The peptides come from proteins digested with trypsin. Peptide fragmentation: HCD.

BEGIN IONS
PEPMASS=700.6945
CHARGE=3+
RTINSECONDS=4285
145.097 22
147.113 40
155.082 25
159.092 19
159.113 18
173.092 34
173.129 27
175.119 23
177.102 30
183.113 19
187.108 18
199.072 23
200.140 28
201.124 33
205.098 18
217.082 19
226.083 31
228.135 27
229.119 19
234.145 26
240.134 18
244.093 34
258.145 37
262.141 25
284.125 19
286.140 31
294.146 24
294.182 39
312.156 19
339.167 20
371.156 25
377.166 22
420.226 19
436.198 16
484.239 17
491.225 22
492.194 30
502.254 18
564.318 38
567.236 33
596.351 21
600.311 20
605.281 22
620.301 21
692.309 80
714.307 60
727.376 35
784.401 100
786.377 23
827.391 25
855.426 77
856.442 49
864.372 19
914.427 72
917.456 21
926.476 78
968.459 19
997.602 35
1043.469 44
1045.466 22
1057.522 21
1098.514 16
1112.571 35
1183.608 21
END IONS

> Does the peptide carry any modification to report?
No.

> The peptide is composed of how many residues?
A total of 21 residues.

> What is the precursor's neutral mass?
The m/z less the proton mass (1.00728), all multiplied by 3, is 2099.062 Da.

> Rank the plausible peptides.
ATESITSNLASVAAGYGNVFK, 99%

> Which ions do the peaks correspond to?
[(145.097, "a2"), (147.113, "y1"), (155.082, "b2-H2O"), (173.092, "b2"), (240.134, "int ASV-H2O"), (258.145, "int ASV"), (284.125, "b3-H2O"), (294.182, "y2"), (371.156, "b4-H2O"), (484.239, "b5-H2O"), (502.254, "b5"), (564.318, "y5"), (727.376, "y6"), (784.401, "y7"), (786.377, "b8-H2O"), (855.426, "y8"), (856.442, "y17++"), (917.456, "b9"), (926.476, "y9"), (1057.522, "b11-H2O"), (1112.571, "y11"), (1183.608, "y12")]
Further peaks fit a co-eluting peptide: GFGVDGLQVEELYSLDDDK (3+), giving b2 205.098, y2 262.141, y3 377.166, y4 492.194, y5 605.281, y6 692.309, y8 968.459